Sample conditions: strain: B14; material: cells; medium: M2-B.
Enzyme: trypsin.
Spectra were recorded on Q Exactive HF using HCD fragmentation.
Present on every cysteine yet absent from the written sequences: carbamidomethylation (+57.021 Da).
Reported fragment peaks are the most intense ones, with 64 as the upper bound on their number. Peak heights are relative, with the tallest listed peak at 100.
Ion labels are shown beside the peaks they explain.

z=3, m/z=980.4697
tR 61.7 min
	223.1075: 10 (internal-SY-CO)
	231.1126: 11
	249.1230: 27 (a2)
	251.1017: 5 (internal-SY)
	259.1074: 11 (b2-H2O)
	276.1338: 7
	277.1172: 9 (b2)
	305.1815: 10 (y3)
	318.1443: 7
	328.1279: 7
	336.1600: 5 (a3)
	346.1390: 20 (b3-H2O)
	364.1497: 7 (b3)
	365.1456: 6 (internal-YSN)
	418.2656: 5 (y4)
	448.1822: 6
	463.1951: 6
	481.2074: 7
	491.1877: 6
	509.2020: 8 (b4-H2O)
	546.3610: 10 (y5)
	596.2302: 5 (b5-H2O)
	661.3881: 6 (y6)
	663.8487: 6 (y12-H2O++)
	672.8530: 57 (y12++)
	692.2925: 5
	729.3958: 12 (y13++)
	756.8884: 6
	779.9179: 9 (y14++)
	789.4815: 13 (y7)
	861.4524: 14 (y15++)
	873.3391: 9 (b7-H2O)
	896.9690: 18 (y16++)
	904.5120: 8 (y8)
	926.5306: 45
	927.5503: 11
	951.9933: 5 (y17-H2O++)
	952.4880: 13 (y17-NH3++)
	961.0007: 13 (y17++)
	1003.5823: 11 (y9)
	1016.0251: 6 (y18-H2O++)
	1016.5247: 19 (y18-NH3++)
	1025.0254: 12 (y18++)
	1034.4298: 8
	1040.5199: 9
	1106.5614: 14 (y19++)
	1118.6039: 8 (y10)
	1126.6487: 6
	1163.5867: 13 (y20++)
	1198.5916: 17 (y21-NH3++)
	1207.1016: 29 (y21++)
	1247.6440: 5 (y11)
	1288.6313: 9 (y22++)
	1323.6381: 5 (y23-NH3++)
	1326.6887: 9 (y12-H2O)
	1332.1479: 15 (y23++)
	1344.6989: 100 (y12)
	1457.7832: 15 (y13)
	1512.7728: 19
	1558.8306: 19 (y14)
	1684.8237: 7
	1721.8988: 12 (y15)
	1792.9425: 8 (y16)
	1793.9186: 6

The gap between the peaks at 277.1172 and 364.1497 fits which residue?
The distance between the peaks is 87.0325, which fits the residue mass of serine (S), 87.0320.

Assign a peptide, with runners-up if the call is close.
EFSYSNYQQAYTLPEDVDKDKISAK [confident, 99%]

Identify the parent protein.
Small heat shock protein (hsp20, D8DTJ5), residues 93 to 117.

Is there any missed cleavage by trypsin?
2: after K19 and K21.

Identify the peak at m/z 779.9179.
mz=779.9179; ion=y14++; description=the last 14 residues (TLPEDVDKDKISAK), charge 2+

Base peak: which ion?
m/z 1344.6989: y12, the last 12 residues (PEDVDKDKISAK), charge 1+.